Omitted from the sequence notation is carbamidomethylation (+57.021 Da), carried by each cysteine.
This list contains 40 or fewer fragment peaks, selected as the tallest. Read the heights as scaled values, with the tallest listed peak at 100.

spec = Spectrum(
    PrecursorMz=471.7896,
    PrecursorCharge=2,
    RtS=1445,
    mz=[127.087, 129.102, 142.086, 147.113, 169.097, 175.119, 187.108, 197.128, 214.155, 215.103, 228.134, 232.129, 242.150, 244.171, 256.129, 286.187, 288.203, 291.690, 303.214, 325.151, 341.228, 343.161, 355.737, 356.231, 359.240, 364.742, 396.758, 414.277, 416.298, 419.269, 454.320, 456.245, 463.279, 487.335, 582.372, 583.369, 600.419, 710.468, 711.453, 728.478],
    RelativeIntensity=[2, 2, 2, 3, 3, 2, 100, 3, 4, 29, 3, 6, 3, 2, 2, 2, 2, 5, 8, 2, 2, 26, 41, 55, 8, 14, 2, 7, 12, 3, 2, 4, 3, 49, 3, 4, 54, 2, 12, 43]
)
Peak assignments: 147.11 is y1 +K; 303.21 is y2 +R; 416.30 is y3 +I; 487.34 is y4 +A; 244.17 is y4(2+); 600.42 is y5 +L; 728.48 is y6 +Q; 364.74 is y6(2+); 414.28 is y7(2+) +V; 215.10 is b2 +DV; 343.16 is b3 +Q; 456.25 is b4 +L; 129.10 is y1-18; 286.19 is y2-17; 711.45 is y6-17; 356.23 is y6-17(2+); 325.15 is b3-18; 187.11 is a2; 463.28 is precursor-17(2+); 214.16 is int QL-28; 228.13 is int VQ; 242.15 is int QL; 341.23 is int AIR
Candidates, best first:
- DVQLAIRK [firm]
Bond coverage: 7 of 7
Measured neutral mass: 941.565 Da

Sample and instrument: Sample details: run type: standard. Acquired with HCD fragmentation. No biological sample was used; the peptides were synthesised.